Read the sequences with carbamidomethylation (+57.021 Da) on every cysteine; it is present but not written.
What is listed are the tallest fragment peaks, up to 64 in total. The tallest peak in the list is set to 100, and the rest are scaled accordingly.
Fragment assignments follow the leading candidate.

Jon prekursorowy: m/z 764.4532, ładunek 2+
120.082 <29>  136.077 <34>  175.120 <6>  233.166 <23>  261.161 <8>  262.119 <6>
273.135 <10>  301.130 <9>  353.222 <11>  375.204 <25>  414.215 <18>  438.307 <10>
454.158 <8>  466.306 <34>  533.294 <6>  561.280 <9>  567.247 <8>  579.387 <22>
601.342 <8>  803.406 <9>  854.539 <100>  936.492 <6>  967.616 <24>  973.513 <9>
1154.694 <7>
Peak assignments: 120.082 is F immonium | 233.166 is a2+ | 261.161 is b2+ | 262.119 is internal-FN | 273.135 is internal-NW-CO | 301.130 is internal-NW | 353.222 is internal-PLAA | 375.204 is b3+ | 414.215 is internal-NWL | 466.306 is internal-PLAAL | 561.280 is b4+ | 579.387 is internal-PLAALI | 854.539 is y8+ | 967.616 is y9+
Interpretation: LFNWLPLAALIEK
Certainty: 90%
Chemical formula: C76H118N16O17 | Monoisotopic mass: 1526.8861 Da | Bonds covered: 4 of 12 | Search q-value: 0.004 | Measured neutral mass: 1526.892 Da

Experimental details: Sample: Arabidopsis thaliana. Sample conditions: strain: Col-0; genotype: wild type; material: seedlings (cotyledons); treatment: lincomycin; time: 6 days after sowing; extract: soluble protein fraction. Protease: trypsin. Tandem mass spectra were obtained on Q Exactive.